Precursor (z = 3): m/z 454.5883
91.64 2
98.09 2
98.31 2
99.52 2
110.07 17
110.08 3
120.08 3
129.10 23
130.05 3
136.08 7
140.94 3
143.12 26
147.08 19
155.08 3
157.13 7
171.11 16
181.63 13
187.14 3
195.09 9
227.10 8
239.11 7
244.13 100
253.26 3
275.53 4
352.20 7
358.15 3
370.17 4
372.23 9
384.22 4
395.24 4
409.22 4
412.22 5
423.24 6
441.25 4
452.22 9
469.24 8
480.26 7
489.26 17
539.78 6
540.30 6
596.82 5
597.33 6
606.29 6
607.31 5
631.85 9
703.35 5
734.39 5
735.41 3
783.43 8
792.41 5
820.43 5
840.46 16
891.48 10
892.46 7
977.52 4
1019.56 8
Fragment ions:
147.08 y1 +Q
244.13 y2 +P
372.23 y3 +K
783.43 y7
840.46 y8 +G
977.52 y9 +H
489.26 y9++
539.78 y10++ +T
631.85 y12++ +AL
171.11 b2 +VA
891.48 b9
130.05 y1-NH3
227.10 y2-NH3
412.22 y8-NH3++
480.26 y9-H2O++
143.12 a2
155.08 internal-GP
195.09 internal-HG
239.11 internal-TH
352.20 internal-LTH
370.17 internal-GPTN
423.24 internal-ALTH
110.07 Imm-H
Candidate sequences:
#1 VALTHGPTNVKPQ	secure
Elemental formula: C60H100N18O18 | Monoisotopic mass: 1360.7463 Da | Matched intensity: 64% | Bonds covered: 10 of 12 | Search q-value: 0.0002 | Specificity: one end was not made by the enzyme | Residues whose order the peaks leave open: P7-N9

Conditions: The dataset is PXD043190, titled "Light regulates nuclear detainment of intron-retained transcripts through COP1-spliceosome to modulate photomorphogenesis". This sample is of Arabidopsis thaliana origin. Sample details: genotype: DCS2 overexpression (YFP tag); treatment: immunoprecipitation bait DCS2 (YFP tag). The sample was digested using trypsin. Instrument used: Orbitrap Fusion. Fragmentation used: HCD.